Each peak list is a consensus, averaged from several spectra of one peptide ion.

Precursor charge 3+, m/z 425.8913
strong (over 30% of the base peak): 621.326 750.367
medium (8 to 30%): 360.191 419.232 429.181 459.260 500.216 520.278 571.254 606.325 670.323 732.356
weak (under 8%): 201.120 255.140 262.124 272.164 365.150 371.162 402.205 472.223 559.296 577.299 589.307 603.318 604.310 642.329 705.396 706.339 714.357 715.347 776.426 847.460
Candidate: YQHAAVFVNAR
ID confidence: 0.99
Mods: none; Elemental formula: C58H86N18O15; Residues the ladder does not order: Y1-H3, N9-R11
Assignments: 459.26 y4, 606.33 y5, 571.25 b5, 360.19 y3, 670.32 b6, 429.18 b3, 500.22 b4, 642.33 a6, 705.40 y6, 589.31 y5-NH3, 472.22 a4, 847.46 y8, 776.43 y7

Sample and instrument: Taxonomy: Zea mays. The fragments were produced by CID.